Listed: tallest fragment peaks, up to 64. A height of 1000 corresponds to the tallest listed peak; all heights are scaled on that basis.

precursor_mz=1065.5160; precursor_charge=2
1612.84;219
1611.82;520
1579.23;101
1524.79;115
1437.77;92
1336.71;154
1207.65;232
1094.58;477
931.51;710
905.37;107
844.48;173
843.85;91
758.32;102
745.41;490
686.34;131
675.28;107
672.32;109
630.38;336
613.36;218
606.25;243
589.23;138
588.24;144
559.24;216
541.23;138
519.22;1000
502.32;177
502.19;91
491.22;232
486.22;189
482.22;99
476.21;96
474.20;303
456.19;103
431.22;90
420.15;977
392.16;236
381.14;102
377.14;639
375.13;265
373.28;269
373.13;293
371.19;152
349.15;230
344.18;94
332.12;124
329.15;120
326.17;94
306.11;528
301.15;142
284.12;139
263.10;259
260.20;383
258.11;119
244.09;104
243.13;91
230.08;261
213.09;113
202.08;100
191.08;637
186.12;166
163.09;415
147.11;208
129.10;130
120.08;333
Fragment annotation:
- y1, 147.11
- y2, 260.20
- y3, 373.28
- y4, 502.32
- y5, 630.38
- y6, 745.41
- y7, 844.48
- y8, 931.51
- y9, 1094.58
- y10, 1207.65
- y11, 1336.71
- y13, 1524.79
- y14, 1611.82
- b1, 191.08
- b2, 306.11
- b3, 420.15
- b4, 519.22
- b5, 606.25
- y1-H2O, 129.10
- y5-NH3, 613.36
- b4-NH3, 502.19
- b5-H2O, 588.24
- b5-NH3, 589.23
- b6-H2O, 675.28
- b8-H2O, 905.37
- a1, 163.09
- a3, 392.16
- a4, 491.22
- int(DN-CO), 202.08
- int(DN), 230.08
- int(EL), 243.13
- int(DQ), 244.09
- int(QE), 258.11
- int(NVS), 301.15
- int(TEL-H2O), 326.17
- int(DNV), 329.15
- int(TEL), 344.18
- int(QEL), 371.19
- int(DQE), 373.13
- int(STEL), 431.22
- int(DQEL), 486.22
- immonium F, 120.08
Peptide matches:
1) (carb)-FDNVSSTELYSVDQELLK	99%
Modified residues: carbamylation on the N-terminus | Calculated monoisotopic mass: 2129.0164 Da | Matched intensity: 75% | Backbone bonds with an ion: 16 of 17 | Protein match: La-related protein 1 (LARP1, Q6PKG0) | Position in protein: 387-404 | Taxon: Homo sapiens | Measured neutral mass: 2129.017 Da

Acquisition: The sample comes from Homo sapiens. Fragmentation mode: HCD.